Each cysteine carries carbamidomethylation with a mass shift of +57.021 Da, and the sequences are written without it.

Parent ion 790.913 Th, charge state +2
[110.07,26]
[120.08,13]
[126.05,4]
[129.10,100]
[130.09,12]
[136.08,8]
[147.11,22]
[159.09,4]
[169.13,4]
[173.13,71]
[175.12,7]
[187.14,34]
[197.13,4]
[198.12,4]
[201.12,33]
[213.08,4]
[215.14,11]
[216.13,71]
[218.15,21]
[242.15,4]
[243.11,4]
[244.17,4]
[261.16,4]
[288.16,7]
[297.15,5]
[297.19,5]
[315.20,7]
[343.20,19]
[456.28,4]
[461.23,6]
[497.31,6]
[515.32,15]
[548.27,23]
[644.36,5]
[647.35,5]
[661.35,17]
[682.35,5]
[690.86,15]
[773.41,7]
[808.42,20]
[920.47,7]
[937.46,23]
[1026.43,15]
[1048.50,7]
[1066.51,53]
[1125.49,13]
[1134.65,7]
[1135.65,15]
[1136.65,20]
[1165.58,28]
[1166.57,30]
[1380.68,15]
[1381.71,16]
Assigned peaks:
120.08 → imm(F)
129.10 → y_1-H2O
130.09 → y_1-NH3
147.11 → y_1
173.13 → a_2
198.12 → SK-H2O internal
201.12 → b_2
216.13 → SK internal
218.15 → y_2
288.16 → b_3
297.19 → VSK-H2O internal
315.20 → VSK internal
461.23 → y_4
497.31 → b_5-H2O
515.32 → b_5
548.27 → y_5
644.36 → b_6
647.35 → y_11 2+
661.35 → y_6
682.35 → b_12 2+
690.86 → y_12 2+
773.41 → b_7
808.42 → y_7
920.47 → b_8
937.46 → y_8
1048.50 → y_9-H2O
1066.51 → y_9
1165.58 → y_10
1380.68 → y_12
Ranked matches:
1. TVSKVEEFLSNEAK | 99%
Calculated monoisotopic mass: 1579.8094 Da
Explained intensity: 70%
Backbone bonds with an ion: 11 of 13
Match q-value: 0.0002
Taxon: Dreissena polymorpha
Precursor neutral mass: 1579.811 Da
Order taken from the database: T1-V2, N11-E12

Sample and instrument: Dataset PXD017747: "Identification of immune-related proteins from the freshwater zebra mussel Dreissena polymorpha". Species: Dreissena polymorpha. The digestion used trypsin. Instrument for these spectra: Q Exactive HF.